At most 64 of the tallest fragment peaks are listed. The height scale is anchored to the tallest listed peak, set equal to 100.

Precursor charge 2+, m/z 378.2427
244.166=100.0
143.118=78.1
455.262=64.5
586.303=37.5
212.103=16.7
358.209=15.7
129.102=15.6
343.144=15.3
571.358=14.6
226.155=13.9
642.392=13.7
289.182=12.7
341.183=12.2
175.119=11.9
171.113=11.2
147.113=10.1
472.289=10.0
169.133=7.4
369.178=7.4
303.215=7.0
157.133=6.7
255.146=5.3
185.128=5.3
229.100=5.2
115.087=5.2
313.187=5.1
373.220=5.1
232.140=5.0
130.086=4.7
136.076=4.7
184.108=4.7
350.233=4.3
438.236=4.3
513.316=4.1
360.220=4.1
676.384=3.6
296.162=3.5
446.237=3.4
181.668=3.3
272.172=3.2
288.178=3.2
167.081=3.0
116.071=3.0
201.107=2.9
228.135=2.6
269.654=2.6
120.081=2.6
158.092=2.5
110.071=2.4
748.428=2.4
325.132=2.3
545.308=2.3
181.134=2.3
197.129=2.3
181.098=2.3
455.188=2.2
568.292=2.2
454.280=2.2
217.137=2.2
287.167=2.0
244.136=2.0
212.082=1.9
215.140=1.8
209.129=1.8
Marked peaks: {"a2": 157.13, "y1-NH3": 158.09, "y1": 175.12, "b2": 185.13, "y4-NH3(2+)": 228.14, "y2-NH3": 255.15, "y2": 272.17, "y6-NH3(2+)": 313.19, "y3": 373.22, "y4-H2O": 454.28, "y4-NH3": 455.26, "y4": 472.29, "y5": 571.36, "y6": 642.39}
Match: IAVVTPR, probability 99%
PTMs: none
Monoisotopic mass: 754.4701 Da
Cleavages seen: 6 of 6
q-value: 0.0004
Protein: Possible esterase LipW (lipW, P96399)
Protein positions: 13-19
Taxon: Mycobacterium tuberculosis
Precursor neutral mass: 754.471 Da
Order taken from the database: none

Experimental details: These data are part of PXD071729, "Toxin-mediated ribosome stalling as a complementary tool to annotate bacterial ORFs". Organism: Mycobacterium tuberculosis H37Rv. Proteins were proteolysed with trypsin. Instrument of acquisition: Orbitrap Eclipse.